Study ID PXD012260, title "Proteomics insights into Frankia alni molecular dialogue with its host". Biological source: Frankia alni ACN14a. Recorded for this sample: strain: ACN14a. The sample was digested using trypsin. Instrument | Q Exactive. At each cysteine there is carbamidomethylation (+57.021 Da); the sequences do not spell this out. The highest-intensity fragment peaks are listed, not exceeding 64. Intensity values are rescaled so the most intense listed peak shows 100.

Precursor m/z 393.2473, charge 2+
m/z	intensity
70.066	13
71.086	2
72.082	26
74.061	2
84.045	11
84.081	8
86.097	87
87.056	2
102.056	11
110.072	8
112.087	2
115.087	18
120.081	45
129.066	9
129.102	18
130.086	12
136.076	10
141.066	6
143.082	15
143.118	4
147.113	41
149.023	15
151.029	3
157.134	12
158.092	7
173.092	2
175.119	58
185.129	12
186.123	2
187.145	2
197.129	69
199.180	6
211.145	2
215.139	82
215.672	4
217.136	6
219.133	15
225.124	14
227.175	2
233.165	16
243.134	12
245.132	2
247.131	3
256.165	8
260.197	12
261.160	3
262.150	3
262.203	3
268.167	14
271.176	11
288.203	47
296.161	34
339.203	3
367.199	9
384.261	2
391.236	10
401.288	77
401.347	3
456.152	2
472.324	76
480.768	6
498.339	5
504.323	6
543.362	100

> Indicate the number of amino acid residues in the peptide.
It contains 7 residues.

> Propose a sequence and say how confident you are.
ELAALLR
Match confidence: high
Could also be: none in contention

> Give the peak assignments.
- 543.362: y5
- 86.097: imm L/I
- 215.139: a2
- 401.288: y3
- 472.324: y4
- 175.119: y1
- 288.203: y2
- 296.161: b3-H2O
- 115.087: internal AA-CO
- 143.082: internal AA
- 225.124: b2-H2O
- 185.129: internal LA
- 157.134: internal LA-CO
- 243.134: b2
- 271.176: y2-NH3
- 84.045: imm E-H2O
- 102.056: a1
- 367.199: b4-H2O
- 256.165: internal LAA
- 158.092: y1-NH3
- 199.180: internal LL-CO
- 384.261: y3-NH3
- 112.087: imm R-NH3
- 227.175: internal LL

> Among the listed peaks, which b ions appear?
b2.

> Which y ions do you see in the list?
y1, y2, y3, y4 and y5.

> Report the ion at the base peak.
The ion y5 accounts for m/z 543.362: the last 5 residues (AALLR), charge 1+.